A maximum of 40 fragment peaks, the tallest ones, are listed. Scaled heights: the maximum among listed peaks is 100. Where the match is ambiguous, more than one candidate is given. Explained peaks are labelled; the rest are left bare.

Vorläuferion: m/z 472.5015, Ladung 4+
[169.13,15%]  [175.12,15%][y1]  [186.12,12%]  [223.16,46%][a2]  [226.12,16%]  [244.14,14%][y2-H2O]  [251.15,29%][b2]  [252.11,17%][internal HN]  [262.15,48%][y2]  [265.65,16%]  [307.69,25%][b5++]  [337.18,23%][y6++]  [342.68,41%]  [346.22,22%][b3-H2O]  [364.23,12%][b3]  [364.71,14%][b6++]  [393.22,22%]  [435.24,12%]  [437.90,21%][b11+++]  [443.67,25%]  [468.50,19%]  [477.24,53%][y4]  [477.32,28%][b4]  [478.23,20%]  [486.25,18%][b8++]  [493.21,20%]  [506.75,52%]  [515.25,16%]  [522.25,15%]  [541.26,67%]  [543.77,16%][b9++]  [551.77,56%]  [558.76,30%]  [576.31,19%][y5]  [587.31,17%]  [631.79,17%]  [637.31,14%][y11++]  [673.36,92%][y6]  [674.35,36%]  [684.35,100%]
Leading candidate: HIILHNNEN(+0.98)KPVTNSR (confidence 60%); else HIILHNN(+0.98)ENKPVTNSR (confidence 25%); else HIILHN(+0.98)NENKPVTNSR (confidence 5%)

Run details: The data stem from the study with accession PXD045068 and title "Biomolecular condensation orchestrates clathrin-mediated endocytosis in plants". Species sampled: Arabidopsis thaliana. Conditions of this sample: strain: PSB-D; material: cell suspension culture. Enzymatic digestion was performed using trypsin. The peptides were measured on Q Exactive.